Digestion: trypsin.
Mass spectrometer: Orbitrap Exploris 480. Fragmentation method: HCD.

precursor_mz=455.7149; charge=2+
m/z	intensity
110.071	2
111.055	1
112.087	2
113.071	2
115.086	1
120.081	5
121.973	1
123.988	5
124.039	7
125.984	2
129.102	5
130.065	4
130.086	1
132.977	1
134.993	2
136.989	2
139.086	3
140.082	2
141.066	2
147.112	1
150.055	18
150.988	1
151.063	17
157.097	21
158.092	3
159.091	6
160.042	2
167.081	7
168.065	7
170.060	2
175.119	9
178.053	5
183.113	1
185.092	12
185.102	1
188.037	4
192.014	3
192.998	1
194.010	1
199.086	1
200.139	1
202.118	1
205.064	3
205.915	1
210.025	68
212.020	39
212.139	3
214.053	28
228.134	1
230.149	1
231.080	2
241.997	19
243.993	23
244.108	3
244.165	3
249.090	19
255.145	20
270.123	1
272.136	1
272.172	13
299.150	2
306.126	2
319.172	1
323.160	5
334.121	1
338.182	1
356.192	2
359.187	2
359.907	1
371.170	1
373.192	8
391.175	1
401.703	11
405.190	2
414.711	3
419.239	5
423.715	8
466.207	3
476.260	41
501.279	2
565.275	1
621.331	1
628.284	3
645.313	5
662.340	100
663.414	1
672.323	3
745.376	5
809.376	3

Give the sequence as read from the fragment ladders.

The neutral mass is 909.415 Da for the 2+ precursor at m/z 455.7149.

The y ladder begins at 19.018 (water plus a proton) and is read from the C-terminus:
y1 175.119: +156.101 = R
y2 272.172: +97.053 = P
y3 419.239: +147.067 = F
y4 476.260: +57.021 = G
y5 662.340: +186.080 = W
y6 809.376: +147.036 = M(+15.99)
From the end of the y ladder to the whole peptide (MH+): 101.05 = T

The peptide in the match is TM(ox)WGFPR, at 909.417 Da by calculation.

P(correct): 99%
Annotation: 662.340 [y5+], 476.260 [y4+], 255.145 [y2-NH3+], 249.090 [b2+], 272.172 [y2+], 185.092 [b2-CH4SO+], 175.119 [y1+], 373.192 [y6-CH4SO++], 423.715 [p-CH4SO++], 159.091 [W immonium], 645.313 [y5-NH3+], 419.239 [y3+], 323.160 [y5-NH3++], 745.376 [y6-CH4SO+], 120.081 [F immonium], 158.092 [y1-NH3+], 809.376 [y6+], 231.080 [b2-H2O+], 405.190 [y6++], 112.087 [R-NH3 immonium], 371.170 [b3-CH4SO+], 391.175 [internal WGF]